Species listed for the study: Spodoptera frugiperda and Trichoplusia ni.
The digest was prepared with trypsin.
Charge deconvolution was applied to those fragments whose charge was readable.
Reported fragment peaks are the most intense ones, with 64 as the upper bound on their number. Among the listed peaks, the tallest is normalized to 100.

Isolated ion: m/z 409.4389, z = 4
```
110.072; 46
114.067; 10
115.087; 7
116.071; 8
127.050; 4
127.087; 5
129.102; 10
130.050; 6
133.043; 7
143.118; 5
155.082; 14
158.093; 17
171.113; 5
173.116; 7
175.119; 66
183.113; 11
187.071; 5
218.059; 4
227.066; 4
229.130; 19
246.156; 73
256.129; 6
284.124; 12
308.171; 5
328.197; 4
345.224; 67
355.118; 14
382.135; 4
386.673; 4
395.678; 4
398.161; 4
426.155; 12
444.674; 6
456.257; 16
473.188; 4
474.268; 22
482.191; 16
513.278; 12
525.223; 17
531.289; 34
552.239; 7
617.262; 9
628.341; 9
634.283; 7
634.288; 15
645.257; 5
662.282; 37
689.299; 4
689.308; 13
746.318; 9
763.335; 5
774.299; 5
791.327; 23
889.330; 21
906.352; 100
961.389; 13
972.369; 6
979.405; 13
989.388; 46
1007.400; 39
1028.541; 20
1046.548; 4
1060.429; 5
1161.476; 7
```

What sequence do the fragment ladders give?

For the precursor at m/z 409.4389 in charge state 4+, the neutral mass is 1633.726 Da.

y ladder (C-terminus first), start = water + proton (19.018):
y1 175.119: +156.101 = R
y2 246.156: +71.037 = A
y3 345.224: +99.068 = V
y4 474.268: +129.044 = E
y5 531.289: +57.021 = G
y6 628.341: +97.052 = P
The whole peptide (MH+) lies 1006.39 above the last y ion, matching residues left unassigned

b ions in order from the N-terminus, measured from a proton (1.007):
b2 218.059: +217.052 = maybe C(+57.02) + G; order not shown
b3 355.118: +137.059 = H
b4 426.155: +71.037 = A
b5 525.223: +99.068 = V
b6 662.282: +137.059 = H
b7 791.327: +129.045 = E
b8 906.352: +115.025 = D
b9 1007.400: +101.048 = T
b11 1161.476: +154.076 = maybe G + P; order not shown

Result: (217.052 Da)HAVHEDTPGEVAR, incomplete where a mass is shown.

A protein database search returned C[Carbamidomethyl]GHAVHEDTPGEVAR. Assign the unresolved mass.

C[Carbamidomethyl]G weighs 217.052, for the gap of 217.052.
Peptide mass: 1633.727 Da (calculated).

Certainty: 0.99
Assignments:
906.352,b8
246.156,y2
345.224,y3
175.119,y1
989.388,b9-18
110.072,H immonium
1007.400,b9
662.282,b6
531.289,y5
791.327,b7
474.268,y4
229.130,y2-17
158.093,y1-17
525.223,b5
456.257,y4-18
634.288,a6
355.118,b3
155.082,internal PG
979.405,a9
284.124,internal PGE
426.155,b4
513.278,y5-18
628.341,y6
1161.476,b11
173.116,y3^2+
133.043,a1
256.129,internal TPG
444.674,b8-18^2+
763.335,a7
127.087,internal PG-28
171.113,internal AV
187.071,internal GE
308.171,internal HAV
143.118,internal AV-28
398.161,a4
218.059,b2
382.135,internal HED
328.197,y3-17